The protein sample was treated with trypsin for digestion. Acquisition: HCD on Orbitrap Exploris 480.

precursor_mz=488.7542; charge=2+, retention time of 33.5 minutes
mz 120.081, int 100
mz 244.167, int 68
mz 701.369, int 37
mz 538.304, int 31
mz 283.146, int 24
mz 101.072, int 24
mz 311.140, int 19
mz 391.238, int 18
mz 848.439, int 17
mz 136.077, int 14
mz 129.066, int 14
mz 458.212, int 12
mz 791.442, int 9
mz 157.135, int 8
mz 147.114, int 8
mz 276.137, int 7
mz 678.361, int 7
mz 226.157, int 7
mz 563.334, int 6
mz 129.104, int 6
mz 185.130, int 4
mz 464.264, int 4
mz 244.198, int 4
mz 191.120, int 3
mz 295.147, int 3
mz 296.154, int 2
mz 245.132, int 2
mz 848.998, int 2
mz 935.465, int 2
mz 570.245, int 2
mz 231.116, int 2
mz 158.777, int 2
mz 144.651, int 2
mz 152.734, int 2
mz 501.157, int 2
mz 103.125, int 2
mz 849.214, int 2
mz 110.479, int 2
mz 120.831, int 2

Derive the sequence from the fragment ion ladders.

Charge 2+ and m/z 488.7542 put the neutral mass of the precursor at 975.494 Da.

Reading from the C-terminal end, the y series starts at water plus a proton (19.018):
y1 147.114: +128.096 = K
y2 244.167: +97.053 = P
y3 391.238: +147.071 = F
y4 538.304: +147.066 = F
y5 701.369: +163.065 = Y
y6 848.439: +147.070 = F
Subtract the last y ion from the whole peptide (MH+): 128.06 = a gap (could be Q, or A + G, in either order)

b ions, from the N-terminus, starting at a proton (1.007):
b? 129.066: +128.059 = a gap (could be Q, or A + G, in either order)
b? 276.137: +147.071 = F

Reading, N- to C-terminus: [gap 128.059]FYFFPK (unresolved stretches are given as masses).

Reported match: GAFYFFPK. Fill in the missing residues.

128.059: GA, 128.059 by calculation
Peptide mass: 975.485 Da (calculated).

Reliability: 0.99
Fragment ions: immonium F = 120.081, y2 = 244.167, y5 = 701.369, y4 = 538.304, internal FY-CO = 283.146, a2 = 101.072, internal FY = 311.140, y3 = 391.238, y6 = 848.439, immonium Y = 136.077, b2 = 129.066, internal FYF = 458.212, y1 = 147.114, b3 = 276.137, y2-H2O = 226.157, y1-H2O = 129.104, internal FF = 295.147, internal FP = 245.132